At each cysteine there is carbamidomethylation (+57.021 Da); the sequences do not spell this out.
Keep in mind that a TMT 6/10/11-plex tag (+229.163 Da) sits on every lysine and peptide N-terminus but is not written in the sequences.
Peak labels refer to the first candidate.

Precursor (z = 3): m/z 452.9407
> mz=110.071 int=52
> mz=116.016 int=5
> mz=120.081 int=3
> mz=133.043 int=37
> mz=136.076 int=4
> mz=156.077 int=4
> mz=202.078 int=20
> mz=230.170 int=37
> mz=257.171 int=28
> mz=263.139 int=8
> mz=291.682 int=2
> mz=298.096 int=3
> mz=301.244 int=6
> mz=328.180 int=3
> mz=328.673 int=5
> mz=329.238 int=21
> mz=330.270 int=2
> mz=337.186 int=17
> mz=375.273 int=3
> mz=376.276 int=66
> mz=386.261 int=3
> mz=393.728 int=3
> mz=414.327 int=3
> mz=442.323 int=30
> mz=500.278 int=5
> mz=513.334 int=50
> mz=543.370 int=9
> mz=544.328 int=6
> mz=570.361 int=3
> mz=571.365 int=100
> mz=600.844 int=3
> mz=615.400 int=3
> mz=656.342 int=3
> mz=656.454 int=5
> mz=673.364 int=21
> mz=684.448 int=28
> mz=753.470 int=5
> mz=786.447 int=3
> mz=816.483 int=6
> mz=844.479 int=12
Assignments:
  571.365 b3
  376.276 y1
  110.071 immonium H
  513.334 y2
  230.170 intact tag
  133.043 immonium C(cam)
  442.323 b2
  684.448 b4
  257.171 y2^2+
  329.238 b1
  673.364 y3
  337.186 y3^2+
  844.479 b5
  543.370 a3
  301.244 a1
  816.483 a5
  328.673 y3-NH3^2+
  656.454 a4
  298.096 int. CH
  786.447 y4
  414.327 a2
  656.342 y3-NH3
  393.728 y4^2+
Top hit: VIEICHK
Match confidence: 99%
Modifications: only the fixed ones; Molecular formula: C55[13C]8H107N13[15N]2O15S; Mass error: +0.1 ppm; Observed mass: 1355.800 Da; Residues the ladder does not order: none

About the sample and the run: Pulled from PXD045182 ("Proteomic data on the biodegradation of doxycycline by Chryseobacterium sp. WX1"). Species sampled: Chryseobacterium sp. P567. Sample conditions: strain: WX1; material: cells; time: 24 h; medium: doxycycline degradation medium. Enzymatic digestion was performed using trypsin. Data were collected with HCD fragmentation on Orbitrap Exploris 480.